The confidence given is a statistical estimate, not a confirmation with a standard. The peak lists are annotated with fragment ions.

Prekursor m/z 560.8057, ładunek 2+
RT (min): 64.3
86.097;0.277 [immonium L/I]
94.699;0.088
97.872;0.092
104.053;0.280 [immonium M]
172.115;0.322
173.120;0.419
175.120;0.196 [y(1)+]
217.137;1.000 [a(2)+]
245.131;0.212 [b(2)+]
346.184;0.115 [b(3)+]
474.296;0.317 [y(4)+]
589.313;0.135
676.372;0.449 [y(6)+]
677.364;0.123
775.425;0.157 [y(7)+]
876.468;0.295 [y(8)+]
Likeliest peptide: MLTVSDVSLR
Conf.: confident
Next best: none in contention
Modified residues: none; Chemical formula: C47H85N13O16S; Share of listed intensity explained: 74%; Bond coverage: 5 of 9; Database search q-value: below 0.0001; Source protein: ABC transporter, ATP-binding protein (SPD_2057, A0A0H2ZME2); Position in protein: 1-10; Protein's organism: Streptococcus pneumoniae; Stretches of unproven order: M1-L2, S5-D6, V7-L9

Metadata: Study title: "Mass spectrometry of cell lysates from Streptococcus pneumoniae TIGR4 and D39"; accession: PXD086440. The study's record names Streptococcus pneumoniae TIGR4 and Streptococcus pneumoniae D39. Sample conditions: strain: TIGR4; genotype: wild type; material: cell lysate; extract: size-exclusion fractions 4-5, >10 kDa, SDS-PAGE band. Peptides were produced with trypsin as the protease. Instrument for these spectra: Q Exactive HF.